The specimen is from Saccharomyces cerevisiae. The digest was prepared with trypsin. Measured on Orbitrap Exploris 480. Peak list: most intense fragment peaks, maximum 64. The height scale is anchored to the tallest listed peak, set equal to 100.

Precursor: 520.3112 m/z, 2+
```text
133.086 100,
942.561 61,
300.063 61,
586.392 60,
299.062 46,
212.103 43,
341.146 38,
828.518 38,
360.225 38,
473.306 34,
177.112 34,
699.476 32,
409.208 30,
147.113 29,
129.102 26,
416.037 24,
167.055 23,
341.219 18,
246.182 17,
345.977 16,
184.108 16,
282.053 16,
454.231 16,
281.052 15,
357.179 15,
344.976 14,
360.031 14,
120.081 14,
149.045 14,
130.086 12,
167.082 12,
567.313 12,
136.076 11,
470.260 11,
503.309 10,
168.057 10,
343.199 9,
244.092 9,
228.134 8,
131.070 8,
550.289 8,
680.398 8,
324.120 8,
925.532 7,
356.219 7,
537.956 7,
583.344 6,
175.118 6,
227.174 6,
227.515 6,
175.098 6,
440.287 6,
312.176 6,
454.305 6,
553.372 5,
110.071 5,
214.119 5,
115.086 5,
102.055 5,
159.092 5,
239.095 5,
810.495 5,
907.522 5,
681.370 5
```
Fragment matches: y1 +K (147.11), y2 +V (246.18), y3 +N (360.23), y4 +I (473.31), y5 +L (586.39), y6 +I (699.48), y7 +E (828.52), y8 +N (942.56), b2 +PN (212.10), b3 +E (341.15), b4 +I (454.23), b5 +L (567.31), b6 +I (680.40), y1-18 (129.10), y1-17 (130.09), y3-17 (343.20), y8-17 (925.53), b3-17 (324.12), b5-17 (550.29), a2 (184.11), int. NV (214.12), int. IL (227.17), int. IN (228.13), int. NE (244.09), int. LIN (341.22), int. EIL (356.22), int. NEI (357.18), int. LINV (440.29), int. ILIN (454.31), int. NEIL (470.26), E immonium (102.06)
Match: PNEILINVK
Certainty: 0.99
Modified residues: none
Monoisotopic mass: 1038.6073 Da
Bond coverage: 8 of 8
Observed mass: 1038.608 Da
Stretches of unproven order: none